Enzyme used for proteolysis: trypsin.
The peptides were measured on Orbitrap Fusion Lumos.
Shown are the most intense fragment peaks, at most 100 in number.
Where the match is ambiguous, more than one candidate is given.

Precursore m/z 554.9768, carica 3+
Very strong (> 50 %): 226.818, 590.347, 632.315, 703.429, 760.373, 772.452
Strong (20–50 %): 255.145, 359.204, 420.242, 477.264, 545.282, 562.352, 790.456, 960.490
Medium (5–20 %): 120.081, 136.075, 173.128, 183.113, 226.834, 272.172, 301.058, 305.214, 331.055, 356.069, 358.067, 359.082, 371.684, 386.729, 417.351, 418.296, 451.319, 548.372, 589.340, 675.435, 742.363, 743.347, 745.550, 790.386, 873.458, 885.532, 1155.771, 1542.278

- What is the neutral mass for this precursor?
  From (m/z − 1.00728) × 3 we get 1661.909 Da.

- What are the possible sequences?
  (tmtpro)-N(deam)GLLSIQSWSPR
Probability correct: 99%

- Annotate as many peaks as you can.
  y2-NH3 255.145, y2 272.172, whole tag 305.214, y3 359.204, y6-H2O++ 371.684, b1 420.242, b2 477.264, y4 545.282, a3 562.352, b3 590.347, y5 632.315, a4 675.435, b4 703.429, y6-H2O 742.363, y6-NH3 743.347, y6 760.373, b5-H2O 772.452, b5 790.456, y7 873.458, b6-H2O 885.532, y8 960.490

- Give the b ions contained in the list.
  b1, b2, b3, b4 and b5.

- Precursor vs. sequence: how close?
  theoretical_mz=554.9760; error=+1.4 ppm.

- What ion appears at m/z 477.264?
  The ion b2 gives the peak at m/z 477.264; it corresponds to the first 2 residues (NG), charge 1+.